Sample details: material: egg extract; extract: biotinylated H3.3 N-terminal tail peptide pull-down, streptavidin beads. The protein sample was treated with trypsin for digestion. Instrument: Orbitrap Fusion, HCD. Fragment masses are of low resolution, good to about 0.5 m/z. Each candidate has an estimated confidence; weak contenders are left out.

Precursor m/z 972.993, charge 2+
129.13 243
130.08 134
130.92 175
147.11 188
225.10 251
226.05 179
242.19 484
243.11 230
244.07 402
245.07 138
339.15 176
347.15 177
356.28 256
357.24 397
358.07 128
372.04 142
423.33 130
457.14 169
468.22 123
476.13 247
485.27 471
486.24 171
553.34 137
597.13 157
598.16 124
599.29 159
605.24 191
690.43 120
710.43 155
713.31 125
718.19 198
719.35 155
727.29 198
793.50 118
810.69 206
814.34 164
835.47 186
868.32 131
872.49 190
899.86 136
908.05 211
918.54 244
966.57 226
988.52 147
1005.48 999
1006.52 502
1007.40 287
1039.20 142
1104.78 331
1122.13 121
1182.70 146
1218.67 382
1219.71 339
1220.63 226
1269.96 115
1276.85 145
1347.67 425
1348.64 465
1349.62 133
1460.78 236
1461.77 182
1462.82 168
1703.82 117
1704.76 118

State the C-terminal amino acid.
K, lysine.

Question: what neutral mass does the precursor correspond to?
1943.971 Da, from (m/z − 1.00728) × 2.

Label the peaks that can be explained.
129.13 is y1-H2O | 147.11 is y1 | 225.10 is b2-NH3 | 242.19 is b2 | 339.15 is b3-NH3 | 347.15 is y3 | 356.28 is b3 | 468.22 is b4-NH3 | 476.13 is y4 | 485.27 is b4 | 486.24 is b4 iso1 | 605.24 is y5 | 710.43 is b6-NH3 | 727.29 is b6 | 918.54 is y8 | 988.52 is y9-NH3 | 1005.48 is y9 | 1006.52 is y9 iso1 | 1104.78 is y10 | 1218.67 is y11 | 1219.71 is y11 iso1 | 1347.67 is y12 | 1460.78 is y13 | 1461.77 is y13 iso1 | 1703.82 is y15 | 1704.76 is y15 iso1

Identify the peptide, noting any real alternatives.
LQNELENVSSLLEEAEK
Confidence: 0.99